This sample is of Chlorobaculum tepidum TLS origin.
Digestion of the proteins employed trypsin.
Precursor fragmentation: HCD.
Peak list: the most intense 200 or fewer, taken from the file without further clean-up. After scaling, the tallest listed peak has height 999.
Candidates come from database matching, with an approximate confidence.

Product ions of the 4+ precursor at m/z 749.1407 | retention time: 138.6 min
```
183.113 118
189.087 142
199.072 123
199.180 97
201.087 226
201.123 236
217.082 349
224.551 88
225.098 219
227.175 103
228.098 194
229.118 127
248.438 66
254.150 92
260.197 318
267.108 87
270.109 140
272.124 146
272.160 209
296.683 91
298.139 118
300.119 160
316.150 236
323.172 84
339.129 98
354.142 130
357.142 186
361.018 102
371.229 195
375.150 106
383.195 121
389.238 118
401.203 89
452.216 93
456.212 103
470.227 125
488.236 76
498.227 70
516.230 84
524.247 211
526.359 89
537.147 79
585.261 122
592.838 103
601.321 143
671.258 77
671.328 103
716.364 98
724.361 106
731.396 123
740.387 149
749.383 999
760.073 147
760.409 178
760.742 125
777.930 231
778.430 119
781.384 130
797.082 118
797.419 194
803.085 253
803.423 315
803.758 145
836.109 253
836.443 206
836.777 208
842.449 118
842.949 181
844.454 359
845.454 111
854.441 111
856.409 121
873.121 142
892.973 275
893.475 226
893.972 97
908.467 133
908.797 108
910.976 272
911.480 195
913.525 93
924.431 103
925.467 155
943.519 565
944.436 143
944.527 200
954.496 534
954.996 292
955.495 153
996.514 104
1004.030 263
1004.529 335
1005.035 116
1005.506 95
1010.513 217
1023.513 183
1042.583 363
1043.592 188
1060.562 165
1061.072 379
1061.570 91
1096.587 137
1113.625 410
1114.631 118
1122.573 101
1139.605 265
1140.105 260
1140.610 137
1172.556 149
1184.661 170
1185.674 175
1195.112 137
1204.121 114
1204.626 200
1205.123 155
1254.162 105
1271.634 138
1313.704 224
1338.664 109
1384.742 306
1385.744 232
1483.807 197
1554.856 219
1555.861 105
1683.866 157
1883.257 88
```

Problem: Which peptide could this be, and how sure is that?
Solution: LGTSEVESALVSHEAVAEAAVVSRPDEIK (prob. 99%)

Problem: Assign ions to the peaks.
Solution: y2 (260.197), y3 (389.238), y5 (601.321), y7 (844.454), y8 (943.519), y9 (1042.583), y10 (1113.625), y11 (1184.661), y11++ (592.838), y12 (1313.704), y13 (1384.742), y14 (1483.807), y15 (1554.856), y15++ (777.930), y16++ (842.449), y17++ (910.976), y18++ (954.496), y19++ (1004.030), y20++ (1060.562), y22++ (1139.605), y22+++ (760.073), y23++ (1204.121), y23+++ (803.085), y24+++ (836.109), b3 (272.160), b5 (488.236), y3-H2O (371.229), y6-NH3 (740.387), y10-NH3 (1096.587), y23-H2O++ (1195.112), b3-H2O (254.150), b5-H2O (470.227), b9-H2O (856.409), TS internal (189.087), SE-H2O internal (199.072), EA internal (201.087), EV-CO internal (201.123), SE internal (217.082), SH internal (225.098), EV internal (229.118), HE internal (267.108), AEA internal (272.124), SEV-H2O internal (298.139), SEV internal (316.150), SHE internal (354.142), GTSE internal (375.150), ESAL internal (401.203), RPDE internal (498.227), y22+++ 13C (760.409), y22+++ 13C2 (760.742), y15++ 13C (778.430), y23+++ 13C (803.423), y23+++ 13C2 (803.758), y24+++ 13C (836.443), y24+++ 13C2 (836.777), y16++ 13C (842.949), y7 13C (845.454), y17++ 13C (911.480), y8 13C (944.527), y18++ 13C (954.996), y18++ 13C2 (955.495), y19++ 13C (1004.529), y19++ 13C2 (1005.035), y9 13C (1043.592), y20++ 13C (1061.072), y20++ 13C2 (1061.570), y10 13C (1114.631), y22++ 13C (1140.105), y22++ 13C2 (1140.610), y11 13C (1185.674), y23++ 13C (1204.626), y23++ 13C2 (1205.123), y13 13C (1385.744), y15 13C (1555.861)

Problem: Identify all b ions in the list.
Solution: b3 and b5.